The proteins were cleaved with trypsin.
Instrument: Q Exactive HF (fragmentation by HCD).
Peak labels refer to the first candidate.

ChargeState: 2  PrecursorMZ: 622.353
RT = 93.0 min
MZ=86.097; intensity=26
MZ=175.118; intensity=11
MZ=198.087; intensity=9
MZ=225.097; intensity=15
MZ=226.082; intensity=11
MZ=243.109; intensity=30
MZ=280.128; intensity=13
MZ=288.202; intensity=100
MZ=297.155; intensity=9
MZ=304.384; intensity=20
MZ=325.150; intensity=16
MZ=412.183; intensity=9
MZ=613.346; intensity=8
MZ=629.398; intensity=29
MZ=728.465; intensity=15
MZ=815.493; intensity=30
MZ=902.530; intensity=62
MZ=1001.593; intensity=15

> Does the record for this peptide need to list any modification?
No modifications to list.

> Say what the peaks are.
y1 +R 175.118; y2 +L 288.202; y6 728.465; y7 +S 815.493; y8 +S 902.530; y9 +V 1001.593; b2 +QN 243.109; b2-H2O 225.097; b2-NH3 226.082; b3-NH3 325.150; b4-NH3 412.183; precursor-H2O²⁺ 613.346; imm L/I 86.097

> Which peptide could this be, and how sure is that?
QNVSSIVIDLR
How sure: 98%

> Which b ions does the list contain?
b2.

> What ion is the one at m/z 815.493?
The peak at m/z 815.493 is the ion y7, which here means the last 7 residues (SIVIDLR), charge 1+.